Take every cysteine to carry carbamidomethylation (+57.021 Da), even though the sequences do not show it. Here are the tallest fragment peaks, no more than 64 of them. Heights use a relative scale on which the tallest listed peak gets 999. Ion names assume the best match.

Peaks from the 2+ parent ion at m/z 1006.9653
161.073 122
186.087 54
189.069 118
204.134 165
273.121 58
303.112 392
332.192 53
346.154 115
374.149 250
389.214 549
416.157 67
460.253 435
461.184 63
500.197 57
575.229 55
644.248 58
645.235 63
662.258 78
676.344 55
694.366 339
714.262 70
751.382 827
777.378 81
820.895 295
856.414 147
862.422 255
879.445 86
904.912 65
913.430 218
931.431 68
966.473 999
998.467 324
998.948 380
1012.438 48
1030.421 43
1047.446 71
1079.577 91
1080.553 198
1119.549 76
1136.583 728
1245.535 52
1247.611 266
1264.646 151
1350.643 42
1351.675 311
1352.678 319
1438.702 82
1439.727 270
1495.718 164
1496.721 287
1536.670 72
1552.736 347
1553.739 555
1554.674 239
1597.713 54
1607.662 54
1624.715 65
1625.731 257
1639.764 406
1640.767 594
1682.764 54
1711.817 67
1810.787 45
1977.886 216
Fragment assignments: {"966.473": "y10", "751.382": "y8", "1136.583": "y12", "1640.767": "y18 isotope", "1553.739": "y17 isotope", "389.214": "y4", "460.253": "y5", "1639.764": "y18", "303.112": "b3", "1552.736": "y17", "694.366": "y7", "998.467": "p-NH3++", "1352.678": "y14 isotope", "1351.675": "y14", "1496.721": "y16 isotope", "1247.611": "y13-NH3", "862.422": "y9-NH3", "374.149": "b4", "204.134": "y2", "1495.718": "y16", "1264.646": "y13", "161.073": "a2", "189.069": "b2", "346.154": "a4", "1079.577": "y11", "879.445": "y9", "1438.702": "y15", "662.258": "b8", "1119.549": "y12-NH3", "1536.670": "b17-NH3", "1047.446": "b12", "1624.715": "b18", "461.184": "b5", "645.235": "b8-NH3", "273.121": "int(NAS)", "644.248": "b8-H2O", "500.197": "b6-H2O", "575.229": "b7", "676.344": "y14++", "186.087": "int(NA)", "1607.662": "b18-NH3", "332.192": "y3", "1245.535": "b14-NH3", "1030.421": "b12-NH3"}
Assignment: GMNASGGSSQGLSQGPHAGQGK
P(correct): 99%
Close rivals: -
Calculated monoisotopic mass: 2011.9130 Da | Mass error: +1.5 ppm | Bond coverage: 18 of 21 | Species: Sordaria macrospora | Neutral mass: 2011.916 Da

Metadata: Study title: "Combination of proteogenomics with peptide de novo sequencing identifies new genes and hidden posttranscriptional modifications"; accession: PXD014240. Derived from Sordaria macrospora. Sample conditions: strain: R19027 (wild type); genotype: wild type; genome: PRJNA391581; material: mycelium; time: 7 days; medium: BMM liquid medium; method: trypsin digestion, pH 8. The protein sample was treated with trypsin for digestion.